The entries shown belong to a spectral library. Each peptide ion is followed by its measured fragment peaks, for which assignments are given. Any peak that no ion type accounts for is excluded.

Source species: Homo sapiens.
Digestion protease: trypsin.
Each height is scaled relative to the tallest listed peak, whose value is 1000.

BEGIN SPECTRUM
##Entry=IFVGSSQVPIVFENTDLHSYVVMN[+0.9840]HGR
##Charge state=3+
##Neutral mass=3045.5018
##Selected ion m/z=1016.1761
m/z (Th)      norm. int.    annotation
=========================================
120.081       160           Imm-F
136.076       45            Imm-Y
175.119       42            y1
183.150       50            internal PI-CO
211.145       109           internal PI
216.098       57            internal SQ
232.140       58            y2
233.165       300           a2
261.160       438           b2
310.213       60            internal VPI
315.168       37            internal SQV
360.152       41            internal GSSQ
360.228       44            b3
369.200       624           y3
484.226       149           y4
615.270       68            y5
701.364       53            b7-H2O
714.334       123           y6
719.373       58            b7
813.403       90            y7
818.438       72            b8
822.384       37            y14²⁺
960.445       59            y16²⁺
976.468       52            y8
1063.507      229           y9
1066.521      42            y18²⁺
1106.533      200           y19-NH3²⁺
1200.566      185           y10
1529.732      76            y13
1643.756      120           y14
1772.811      76            y15
1919.860      61            y16
1920.873      98            y16 isotope
2229.083      1000          y19
2328.151      129           y20
2543.243      58            y22
2687.272      158           y24
2786.357      67            y25
END SPECTRUM
Assignment confidence: near certain

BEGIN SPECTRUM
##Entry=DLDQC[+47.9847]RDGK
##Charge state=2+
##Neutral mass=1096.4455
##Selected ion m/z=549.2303
m/z (Th)      norm. int.    annotation
=========================================
129.102       276           y1-H2O
130.086       97            y1-NH3
147.113       153           y1
186.124       56            y2-H2O
201.123       1000          a2
204.134       336           y2
229.117       226           b2
272.135       58            internal RD
301.152       45            y3-H2O
319.160       364           y3
344.145       51            b3
368.658       45            y6-H2O²⁺
369.151       54            y6-NH3²⁺
475.262       253           y4
551.189       85            internal DQC[+47.9847]R
608.237       93            y5-H2O
626.253       295           y5
736.306       48            y6-H2O
737.292       202           y6-NH3
754.319       76            y6
762.273       44            b6-NH3
779.292       64            b6
851.324       88            y7-H2O
869.339       200           y7
END SPECTRUM
Assignment confidence: very likely